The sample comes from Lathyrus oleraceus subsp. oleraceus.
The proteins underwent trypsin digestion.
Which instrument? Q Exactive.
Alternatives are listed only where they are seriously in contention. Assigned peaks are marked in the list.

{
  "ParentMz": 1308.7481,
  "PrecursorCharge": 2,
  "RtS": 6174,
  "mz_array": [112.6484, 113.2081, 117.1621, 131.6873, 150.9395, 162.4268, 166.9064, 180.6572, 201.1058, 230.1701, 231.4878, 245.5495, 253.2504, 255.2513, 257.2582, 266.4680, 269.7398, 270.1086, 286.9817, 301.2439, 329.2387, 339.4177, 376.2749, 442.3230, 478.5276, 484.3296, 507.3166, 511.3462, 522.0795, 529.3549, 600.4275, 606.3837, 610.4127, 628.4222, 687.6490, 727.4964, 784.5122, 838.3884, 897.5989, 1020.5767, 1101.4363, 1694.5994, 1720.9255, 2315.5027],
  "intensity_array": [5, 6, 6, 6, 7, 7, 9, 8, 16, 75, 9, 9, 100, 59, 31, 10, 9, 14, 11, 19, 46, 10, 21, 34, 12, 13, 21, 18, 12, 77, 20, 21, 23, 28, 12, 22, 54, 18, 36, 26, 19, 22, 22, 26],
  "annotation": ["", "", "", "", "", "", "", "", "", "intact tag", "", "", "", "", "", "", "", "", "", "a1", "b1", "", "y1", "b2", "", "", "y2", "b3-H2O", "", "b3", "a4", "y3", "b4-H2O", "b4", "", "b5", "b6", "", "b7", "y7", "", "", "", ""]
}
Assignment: [+229.1629]-VLSVVGLLQDEVDPMVSVMK[+229.1629]
Confidence: very high, 99%
Mods: a TMT 6/10/11-plex tag on the N-terminus and a TMT 6/10/11-plex tag on K20; Molecular formula: C111[13C]8H204N24[15N]2O34S2; Calculated monoisotopic mass: 2615.4684 Da; Precursor error: +5.1 ppm; Explained intensity: 53%; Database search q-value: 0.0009; Neutral mass: 2615.482 Da; Order not shown by the fragments: L8-D13, P14-S17